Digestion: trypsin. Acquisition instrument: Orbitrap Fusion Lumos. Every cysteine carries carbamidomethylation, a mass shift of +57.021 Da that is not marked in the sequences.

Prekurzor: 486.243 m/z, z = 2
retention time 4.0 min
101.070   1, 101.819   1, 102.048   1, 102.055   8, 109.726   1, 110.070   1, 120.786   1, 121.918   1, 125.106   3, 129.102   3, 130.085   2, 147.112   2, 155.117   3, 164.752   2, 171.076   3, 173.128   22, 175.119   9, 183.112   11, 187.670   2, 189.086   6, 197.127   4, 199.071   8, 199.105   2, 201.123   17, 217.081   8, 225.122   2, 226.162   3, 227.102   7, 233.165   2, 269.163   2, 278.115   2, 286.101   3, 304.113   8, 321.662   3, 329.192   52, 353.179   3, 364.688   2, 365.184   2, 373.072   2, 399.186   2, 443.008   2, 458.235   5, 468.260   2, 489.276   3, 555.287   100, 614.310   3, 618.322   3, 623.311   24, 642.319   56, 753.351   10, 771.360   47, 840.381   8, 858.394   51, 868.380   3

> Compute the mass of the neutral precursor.
Multiplying (m/z − 1.00728) by 2 gives a neutral mass of 970.471 Da.

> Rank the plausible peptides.
1. LSESPEPGR (confidence 99%)

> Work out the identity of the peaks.
175.119 = y1; 329.192 = y3; 458.235 = y4; 555.287 = y5; 642.319 = y6; 321.662 = y6^2+; 771.360 = y7; 858.394 = y8; 201.123 = b2; 753.351 = y7-18; 840.381 = y8-18; 183.112 = b2-18; 399.186 = b4-18; 173.128 = a2; 189.086 = internal SE-28; 199.071 = internal SE-18; 217.081 = internal SE; 227.102 = internal PE; 286.101 = internal SES-18; 304.113 = internal SES; 102.055 = immonium E

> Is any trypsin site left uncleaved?
No.

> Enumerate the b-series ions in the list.
b2.